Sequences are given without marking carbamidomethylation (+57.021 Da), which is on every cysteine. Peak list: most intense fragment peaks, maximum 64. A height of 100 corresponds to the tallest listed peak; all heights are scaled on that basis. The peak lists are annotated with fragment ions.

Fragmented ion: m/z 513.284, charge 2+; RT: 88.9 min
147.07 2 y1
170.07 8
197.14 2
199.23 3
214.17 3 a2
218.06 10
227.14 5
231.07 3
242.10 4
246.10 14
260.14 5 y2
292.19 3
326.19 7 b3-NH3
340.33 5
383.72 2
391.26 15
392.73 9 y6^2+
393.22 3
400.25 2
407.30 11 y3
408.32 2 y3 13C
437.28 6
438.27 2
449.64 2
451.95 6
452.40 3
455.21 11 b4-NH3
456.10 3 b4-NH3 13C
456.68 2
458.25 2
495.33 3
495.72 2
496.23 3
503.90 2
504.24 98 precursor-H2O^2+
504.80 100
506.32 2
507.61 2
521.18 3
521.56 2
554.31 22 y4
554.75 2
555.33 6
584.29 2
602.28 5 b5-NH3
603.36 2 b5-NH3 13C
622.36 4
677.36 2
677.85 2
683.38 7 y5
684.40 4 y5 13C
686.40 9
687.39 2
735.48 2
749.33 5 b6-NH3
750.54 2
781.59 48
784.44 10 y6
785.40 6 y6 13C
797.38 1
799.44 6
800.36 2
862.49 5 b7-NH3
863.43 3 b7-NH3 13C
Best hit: QITEFFLK - high, 99%
PTMs: none
Share of listed intensity explained: 42%
Backbone bonds with an ion: 6 of 7
Protein match: MIR domain-containing protein (AB1Y20_000761, A0AB34K5R9)
Location: 2152-2159
Taxon: Prymnesium parvum
Observed mass: 1024.553 Da

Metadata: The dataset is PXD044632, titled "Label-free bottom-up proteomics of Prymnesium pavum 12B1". The analysed material came from Prymnesium parvum. Sample conditions: strain: 12B1; material: lyophilized cell pellet; extract: tryptic peptides (urea/SDS lysate). The digest was prepared with trypsin. How were the spectra acquired? On Orbitrap Fusion, using CID. Fragment tolerance: 0.5 m/z.